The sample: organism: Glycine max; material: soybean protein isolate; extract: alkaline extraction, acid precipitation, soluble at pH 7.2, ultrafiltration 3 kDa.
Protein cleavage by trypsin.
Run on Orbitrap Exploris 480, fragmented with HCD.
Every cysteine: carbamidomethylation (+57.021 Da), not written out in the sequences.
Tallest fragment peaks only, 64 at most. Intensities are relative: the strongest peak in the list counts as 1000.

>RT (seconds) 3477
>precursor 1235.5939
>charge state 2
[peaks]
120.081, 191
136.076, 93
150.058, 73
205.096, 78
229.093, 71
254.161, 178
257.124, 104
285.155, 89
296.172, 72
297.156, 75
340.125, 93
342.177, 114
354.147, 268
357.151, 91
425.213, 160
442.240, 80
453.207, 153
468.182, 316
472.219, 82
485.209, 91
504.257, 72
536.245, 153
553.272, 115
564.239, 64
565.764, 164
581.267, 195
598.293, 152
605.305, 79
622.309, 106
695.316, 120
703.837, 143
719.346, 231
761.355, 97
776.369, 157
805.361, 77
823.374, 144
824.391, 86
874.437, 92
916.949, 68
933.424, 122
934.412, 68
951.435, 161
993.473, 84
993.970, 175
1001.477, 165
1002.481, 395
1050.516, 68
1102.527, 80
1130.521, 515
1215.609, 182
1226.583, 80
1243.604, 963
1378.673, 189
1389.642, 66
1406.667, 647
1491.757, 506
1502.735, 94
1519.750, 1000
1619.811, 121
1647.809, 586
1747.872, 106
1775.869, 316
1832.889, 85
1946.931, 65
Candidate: RPSYTNGPQEIYIQQGNGIFGM
P(correct): 99%
Modifications: none | Formula: C109H164N30O34S | Error: -0.6 ppm | Intensity explained: 79% | Backbone bonds with an ion: 17 of 21 | Measured neutral mass: 2469.173 Da | Peptide ends: one end was not made by the enzyme
Assigned peaks: imm. F 120.08; imm. Y 136.08; y1 150.06; internal-FG 205.10; internal-GNG 229.09; b2 254.16; internal-QQ 257.12; internal-NGI 285.16; internal-GNGI 342.18; y3 354.15; internal-QGNG 357.15; b4 504.26; b5 605.31; b11^2 622.31; y7 695.32; b12^2 703.84; b6 719.35; b7 776.37; y8 823.37; b16^2 916.95; y9-NH3 934.41; y9 951.44; b18-H2O^2 993.47; b18-NH3^2 993.97; b9 1001.48; b18^2 1002.48; b19-NH3^2 1050.52; a10 1102.53; b10 1130.52; a11 1215.61; prec-H2O^2 1226.58; b11 1243.60; a12 1378.67; b12-NH3 1389.64; b12 1406.67; a13 1491.76; b13-NH3 1502.74; b13 1519.75; a14 1619.81; b14 1647.81; a15 1747.87; b15 1775.87; b16 1832.89; b17 1946.93